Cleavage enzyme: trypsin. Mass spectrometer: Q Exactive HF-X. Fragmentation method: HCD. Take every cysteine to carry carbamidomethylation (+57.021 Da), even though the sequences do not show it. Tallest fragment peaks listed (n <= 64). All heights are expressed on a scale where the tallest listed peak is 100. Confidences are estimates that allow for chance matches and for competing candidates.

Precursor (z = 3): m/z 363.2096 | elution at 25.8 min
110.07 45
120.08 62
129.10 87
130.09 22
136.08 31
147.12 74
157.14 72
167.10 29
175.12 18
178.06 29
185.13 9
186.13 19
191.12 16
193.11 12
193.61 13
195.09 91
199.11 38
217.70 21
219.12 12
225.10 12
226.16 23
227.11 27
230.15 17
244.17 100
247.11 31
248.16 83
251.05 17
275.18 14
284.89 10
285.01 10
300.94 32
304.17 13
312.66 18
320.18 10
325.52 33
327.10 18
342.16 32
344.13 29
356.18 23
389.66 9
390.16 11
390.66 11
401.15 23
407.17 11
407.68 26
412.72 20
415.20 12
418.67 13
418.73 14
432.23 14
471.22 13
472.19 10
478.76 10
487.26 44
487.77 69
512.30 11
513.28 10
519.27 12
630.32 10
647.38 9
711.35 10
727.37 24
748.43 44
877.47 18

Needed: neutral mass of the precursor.
1086.607 Da, obtained as 3 × (m/z − 1.00728).

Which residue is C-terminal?
K, lysine.

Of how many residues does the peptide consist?
Length: 10 residues.

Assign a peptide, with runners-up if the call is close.
1. LPETGKVDTK [firm]

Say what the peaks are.
129.10 [y1-H2O] | 130.09 [y1-NH3] | 147.12 [y1] | 230.15 [y2-H2O] | 248.16 [y2] | 325.52 [y9^3] | 478.76 [y9-H2O^2] | 487.77 [y9^2] | 647.38 [y6] | 748.43 [y7] | 877.47 [y8]